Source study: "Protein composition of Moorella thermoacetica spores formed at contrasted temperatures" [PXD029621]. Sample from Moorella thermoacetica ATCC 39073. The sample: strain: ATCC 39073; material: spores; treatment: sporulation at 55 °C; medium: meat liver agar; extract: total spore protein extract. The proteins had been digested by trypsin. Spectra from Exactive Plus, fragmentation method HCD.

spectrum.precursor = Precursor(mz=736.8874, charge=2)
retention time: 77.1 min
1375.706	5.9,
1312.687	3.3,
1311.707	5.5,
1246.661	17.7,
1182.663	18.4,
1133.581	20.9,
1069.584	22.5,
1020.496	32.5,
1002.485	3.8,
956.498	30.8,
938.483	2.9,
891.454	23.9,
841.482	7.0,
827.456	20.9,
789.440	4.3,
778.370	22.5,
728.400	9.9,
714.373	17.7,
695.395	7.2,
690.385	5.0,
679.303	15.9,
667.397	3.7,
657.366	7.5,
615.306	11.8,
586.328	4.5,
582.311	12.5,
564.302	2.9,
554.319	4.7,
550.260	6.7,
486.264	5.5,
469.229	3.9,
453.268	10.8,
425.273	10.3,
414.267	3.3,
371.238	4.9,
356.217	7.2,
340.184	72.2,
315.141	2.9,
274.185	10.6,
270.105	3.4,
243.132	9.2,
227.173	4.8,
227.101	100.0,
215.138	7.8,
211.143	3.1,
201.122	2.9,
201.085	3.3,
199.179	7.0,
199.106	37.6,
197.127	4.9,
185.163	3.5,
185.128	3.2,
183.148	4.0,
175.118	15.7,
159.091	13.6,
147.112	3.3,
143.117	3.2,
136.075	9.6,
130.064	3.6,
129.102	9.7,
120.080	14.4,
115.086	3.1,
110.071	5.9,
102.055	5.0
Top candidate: PEILEIKDLSC(+57.02)R
P(correct): 0.65
Other contenders: EPILEIKDLSC(+57.02)R (confidence 0.10)
The order of two neighbouring residues is in doubt.
Fragment assignments, assuming the first:
mz,ion
102.055,imm. E
175.118,y1
199.106,a2
199.179,internal-IL-CO
201.122,internal-LS
215.138,internal-EI-CO
227.101,b2
227.173,internal-IL
243.132,internal-EI
340.184,b3
356.217,internal-EIL
425.273,a4
453.268,b4
554.319,a5
564.302,b5-H2O
582.311,b5
667.397,a6
695.395,b6
778.370,y6
891.454,y7
1002.485,y8-H2O
1020.496,y8
1133.581,y9
1246.661,y10
1375.706,y11